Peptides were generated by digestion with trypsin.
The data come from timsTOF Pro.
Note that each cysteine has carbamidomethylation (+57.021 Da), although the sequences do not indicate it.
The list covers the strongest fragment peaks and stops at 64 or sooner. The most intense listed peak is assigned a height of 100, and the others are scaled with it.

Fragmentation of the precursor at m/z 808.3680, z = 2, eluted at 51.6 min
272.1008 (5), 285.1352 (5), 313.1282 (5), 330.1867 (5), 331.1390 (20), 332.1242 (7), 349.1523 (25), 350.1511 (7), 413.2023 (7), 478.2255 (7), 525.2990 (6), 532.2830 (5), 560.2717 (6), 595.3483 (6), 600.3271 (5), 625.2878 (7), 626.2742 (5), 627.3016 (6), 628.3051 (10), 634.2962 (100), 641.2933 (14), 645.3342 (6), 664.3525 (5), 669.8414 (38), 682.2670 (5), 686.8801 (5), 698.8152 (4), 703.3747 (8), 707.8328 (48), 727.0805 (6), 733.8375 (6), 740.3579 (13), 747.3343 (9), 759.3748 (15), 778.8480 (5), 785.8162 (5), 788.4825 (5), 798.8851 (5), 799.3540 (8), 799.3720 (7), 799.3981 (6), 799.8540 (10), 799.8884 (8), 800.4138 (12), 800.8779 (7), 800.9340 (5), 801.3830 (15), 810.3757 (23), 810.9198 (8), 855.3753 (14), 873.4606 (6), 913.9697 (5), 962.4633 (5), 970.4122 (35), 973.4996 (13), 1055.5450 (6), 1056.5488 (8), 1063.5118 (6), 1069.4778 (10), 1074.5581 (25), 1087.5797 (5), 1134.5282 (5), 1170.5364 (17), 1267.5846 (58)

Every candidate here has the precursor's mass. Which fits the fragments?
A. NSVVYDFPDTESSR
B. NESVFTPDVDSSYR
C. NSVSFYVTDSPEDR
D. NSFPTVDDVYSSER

Final answer: D, NSFPTVDDVYSSER. Compare the matched b and y ions: 2 for A, 0 for B, 1 for C and 11 for D.

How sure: very strong, 99%
Peak labels:
ion	m/z
y(4)	478.2255
y(5)	641.2933
y(6)	740.3579
y(7)	855.3753
y(8)	970.4122
y(9)	1069.4778
y(10)	1170.5364
y(11)	1267.5846
y(11)^2	634.2962
y(12)^2	707.8328
b(3)	349.1523
y(11)-H2O^2	625.2878
y(12)-H2O^2	698.8152
b(3)-H2O	331.1390
b(3)-NH3	332.1242
b(6)-H2O	628.3051
precursor-H2O^2	799.3540
precursor-NH3^2	799.8540
int PTVD	413.2023
int PTVDDV	627.3016